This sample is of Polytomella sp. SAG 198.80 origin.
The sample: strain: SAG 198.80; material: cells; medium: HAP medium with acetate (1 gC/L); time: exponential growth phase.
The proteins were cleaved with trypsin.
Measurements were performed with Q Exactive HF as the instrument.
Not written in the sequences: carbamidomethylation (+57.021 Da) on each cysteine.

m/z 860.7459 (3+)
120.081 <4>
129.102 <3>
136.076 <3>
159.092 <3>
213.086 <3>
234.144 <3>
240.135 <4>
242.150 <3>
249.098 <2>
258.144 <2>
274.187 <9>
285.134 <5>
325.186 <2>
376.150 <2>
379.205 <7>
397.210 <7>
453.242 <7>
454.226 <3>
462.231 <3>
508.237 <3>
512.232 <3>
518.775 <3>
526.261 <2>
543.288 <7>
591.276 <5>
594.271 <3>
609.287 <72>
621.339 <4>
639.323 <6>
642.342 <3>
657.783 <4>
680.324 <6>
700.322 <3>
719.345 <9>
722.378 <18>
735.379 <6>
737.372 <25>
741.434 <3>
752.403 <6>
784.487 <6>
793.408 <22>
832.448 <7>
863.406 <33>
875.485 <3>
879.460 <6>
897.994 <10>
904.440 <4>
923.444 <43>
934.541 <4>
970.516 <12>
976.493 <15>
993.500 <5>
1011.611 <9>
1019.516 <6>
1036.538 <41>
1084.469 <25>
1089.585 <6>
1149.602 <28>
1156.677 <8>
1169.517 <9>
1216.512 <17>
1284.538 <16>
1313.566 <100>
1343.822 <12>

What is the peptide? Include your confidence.
1) FHPLNQWLLFDSCEALPDYSK (99%)

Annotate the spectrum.
- 609.287: y5
- 923.444: b7
- 1036.538: b8
- 1149.602: b9
- 737.372: b6
- 793.408: y7
- 722.378: y6
- 1284.538: y11
- 1169.517: y10
- 397.210: y3
- 453.242: int. PLNQ
- 379.205: y3-H2O
- 639.323: int. PLNQW
- 752.403: int. PLNQWL
- 1019.516: b8-NH3
- 591.276: y5-H2O
- 285.134: b2
- 904.440: y8-H2O
- 120.081: immonium F
- 159.092: immonium W
- 129.102: y1-H2O
- 518.775: b8++
- 462.231: b7++
- 234.144: y2
- 512.232: y4
- 213.086: int. PD
- 136.076: immonium Y
- 325.186: int. PLN
- 376.150: int. PDY

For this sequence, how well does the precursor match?
We calculate m/z 860.7458, so the error is +0.1 ppm.

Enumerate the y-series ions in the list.
y2, y3, y4, y5, y6, y7, y10 and y11.